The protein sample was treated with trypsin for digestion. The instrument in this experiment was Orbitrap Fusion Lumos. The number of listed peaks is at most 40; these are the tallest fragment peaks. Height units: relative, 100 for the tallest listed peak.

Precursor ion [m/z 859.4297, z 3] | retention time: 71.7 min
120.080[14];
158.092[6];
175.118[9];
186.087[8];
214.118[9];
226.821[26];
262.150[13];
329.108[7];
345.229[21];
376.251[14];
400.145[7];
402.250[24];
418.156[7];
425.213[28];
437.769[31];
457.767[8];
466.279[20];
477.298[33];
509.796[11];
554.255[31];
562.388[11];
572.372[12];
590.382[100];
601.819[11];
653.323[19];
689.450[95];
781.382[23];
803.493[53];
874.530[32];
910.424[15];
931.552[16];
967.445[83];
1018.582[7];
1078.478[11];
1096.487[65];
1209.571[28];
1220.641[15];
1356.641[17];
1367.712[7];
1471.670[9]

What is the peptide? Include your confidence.
[TMTpro]-ATIVNAGSSDFLEGEQVEYSR
Confidence: very strong, 99%
Not ruled out: nothing close

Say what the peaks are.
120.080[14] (immonium F);
158.092[6] (y(1)-NH3);
175.118[9] (y(1));
186.087[8] (int NA);
214.118[9] (int VN);
226.821[26] (unassigned);
262.150[13] (y(2));
329.108[7] (unassigned);
345.229[21] (unassigned);
376.251[14] (b(1));
400.145[7] (unassigned);
402.250[24] (unassigned);
418.156[7] (unassigned);
425.213[28] (y(3));
437.769[31] (unassigned);
457.767[8] (unassigned);
466.279[20] (unassigned);
477.298[33] (b(2));
509.796[11] (unassigned);
554.255[31] (y(4));
562.388[11] (a(3));
572.372[12] (b(3)-H2O);
590.382[100] (b(3));
601.819[11] (unassigned);
653.323[19] (y(5));
689.450[95] (b(4));
781.382[23] (y(6));
803.493[53] (b(5));
874.530[32] (b(6));
910.424[15] (y(7));
931.552[16] (b(7));
967.445[83] (y(8));
1018.582[7] (b(8));
1078.478[11] (y(9)-H2O);
1096.487[65] (y(9));
1209.571[28] (y(10));
1220.641[15] (b(10));
1356.641[17] (y(11));
1367.712[7] (b(11));
1471.670[9] (y(12))

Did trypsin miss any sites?
The peptide contains none.